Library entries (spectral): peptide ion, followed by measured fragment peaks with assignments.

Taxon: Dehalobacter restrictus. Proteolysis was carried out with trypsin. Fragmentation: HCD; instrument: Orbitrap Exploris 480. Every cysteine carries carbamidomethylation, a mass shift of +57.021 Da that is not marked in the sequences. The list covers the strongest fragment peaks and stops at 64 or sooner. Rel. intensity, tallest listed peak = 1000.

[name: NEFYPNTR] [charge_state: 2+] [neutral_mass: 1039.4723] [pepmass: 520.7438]
"ProductMz","intensity","annotation"
"110.071","358",""
"120.081","429","imm(F)"
"127.087","629",""
"129.102","743",""
"130.086","354",""
"136.076","259","imm(Y)"
"147.113","513",""
"155.081","208",""
"175.119","199","y1"
"180.102","106",""
"181.061","81",""
"185.056","84",""
"199.071","155",""
"200.139","142",""
"201.123","66",""
"212.103","146",""
"216.098","365","a2"
"226.083","177","b2-H2O"
"229.130","115",""
"230.114","68",""
"239.041","72",""
"240.135","133",""
"244.093","374","b2"
"244.135","96","y4(2+)"
"257.161","109",""
"258.145","207",""
"269.125","64",""
"275.172","90",""
"299.062","62",""
"376.219","226",""
"378.188","66",""
"387.220","77",""
"391.161","191","b3"
"399.178","70",""
"406.183","180",""
"444.240","62",""
"456.319","131",""
"470.236","168","y4-NH3"
"484.259","72",""
"487.262","1000","y4"
"489.303","128",""
"492.766","303",""
"503.759","111",""
"512.264","173",""
"525.254","87",""
"535.241","61",""
"553.251","164",""
"609.315","63",""
"613.309","67",""
"636.371","239",""
"638.342","111",""
"650.325","577","y5"
"666.335","210",""
"739.389","70",""
"749.372","177",""
"767.383","179",""
"773.432","121",""
"780.447","107",""
"797.394","725","y6"
"830.452","74",""
"870.449","68",""
"887.473","458",""
"895.447","90",""
"936.421","207",""
$$$$
Estimated probability: 0.98

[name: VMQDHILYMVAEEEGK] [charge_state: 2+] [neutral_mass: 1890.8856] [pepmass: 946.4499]
"ProductMz","intensity","annotation"
"110.071","295","imm(H)"
"129.102","417","y1-H2O"
"130.086","151","y1-NH3"
"147.113","280","y1"
"155.118","164",""
"186.124","185","y2-H2O"
"201.087","134","internal-AE"
"203.121","329","a2"
"204.134","880","y2"
"223.156","97","internal-HI-CO"
"231.117","148","b2"
"241.082","77","internal-EE-H2O"
"244.093","130","internal-QD"
"251.151","149","internal-HI"
"253.094","132","internal-DH"
"259.093","101","internal-EE"
"315.166","401","y3-H2O"
"330.129","86","internal-AEE"
"333.177","387","y3"
"358.208","107",""
"359.175","68","b3"
"366.177","126","internal-DHI"
"375.133","76","internal-MQD"
"381.152","132","internal-QDH"
"444.209","238","y4-H2O"
"462.219","426","y4"
"474.201","109","b4"
"479.264","91","internal-DHIL"
"494.236","69","internal-QDHI"
"512.192","109","internal-MQDH"
"540.187","72",""
"566.266","76","b9(2+)"
"573.250","114","y5-H2O"
"583.265","654","a5"
"591.261","333","y5"
"611.260","1000","b5"
"625.275","120",""
"662.299","653","y6"
"696.349","360","a6"
"709.853","155","y12(2+)"
"724.345","885","b6"
"738.360","75",""
"761.367","328","y7"
"822.393","93","y14-H2O(2+)"
"822.885","120","y14-NH3(2+)"
"837.428","556","b7"
"892.407","435","y8"
"896.915","136","y15(2+)"
"901.422","86",""
"937.442","83","p-H2O(2+)"
"937.946","112","p-H2O(2+) isotope"
"972.495","95","a8"
"1000.492","540","b8"
"1055.470","574","y9"
"1131.532","497","b9"
"1168.555","929","y10"
"1202.584","69",""
"1230.599","286","b10"
"1281.640","349","y11"
"1301.636","174","b11"
"1418.697","152","y12"
"1430.677","100","b12"
"1533.725","111","y13"
"1559.719","85","b13"
$$$$
Estimated probability: 0.99